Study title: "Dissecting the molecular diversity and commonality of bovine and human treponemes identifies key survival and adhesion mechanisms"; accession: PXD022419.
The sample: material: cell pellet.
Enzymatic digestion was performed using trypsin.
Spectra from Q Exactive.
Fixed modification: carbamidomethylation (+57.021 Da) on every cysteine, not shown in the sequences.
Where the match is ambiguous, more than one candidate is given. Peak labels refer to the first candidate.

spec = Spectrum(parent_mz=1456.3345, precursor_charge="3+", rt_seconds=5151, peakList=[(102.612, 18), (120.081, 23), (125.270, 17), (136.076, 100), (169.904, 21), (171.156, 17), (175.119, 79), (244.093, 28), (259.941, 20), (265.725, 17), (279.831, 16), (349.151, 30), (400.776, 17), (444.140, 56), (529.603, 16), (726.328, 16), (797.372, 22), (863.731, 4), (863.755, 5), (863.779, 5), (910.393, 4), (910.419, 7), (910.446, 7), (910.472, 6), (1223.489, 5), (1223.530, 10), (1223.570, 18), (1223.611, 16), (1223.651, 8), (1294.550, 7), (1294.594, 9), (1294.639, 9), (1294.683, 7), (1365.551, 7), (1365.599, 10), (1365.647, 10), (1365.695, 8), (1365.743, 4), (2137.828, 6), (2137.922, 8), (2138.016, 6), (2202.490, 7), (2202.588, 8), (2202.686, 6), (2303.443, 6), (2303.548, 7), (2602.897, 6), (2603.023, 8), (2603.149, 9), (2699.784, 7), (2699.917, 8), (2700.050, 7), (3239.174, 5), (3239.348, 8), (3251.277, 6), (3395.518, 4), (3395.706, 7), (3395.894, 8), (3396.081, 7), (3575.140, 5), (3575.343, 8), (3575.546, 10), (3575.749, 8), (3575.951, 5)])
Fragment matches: 175.119 -> y1 +R, 726.328 -> y6, 797.372 -> y7 +A, 910.446 -> y8 +I, 1223.570 -> y11 +GQQ, 1294.639 -> y12 +A, 1365.647 -> y13 +A, 349.151 -> b3 +YAN, 120.081 -> imm. F, 136.076 -> imm. Y
Best match: YANENLGTNIEM[Oxidation]HPEDFVYQGTFSDIAAGQQIAASMFDR
Confidence in the match: about even, 60%
Alternatives: n/a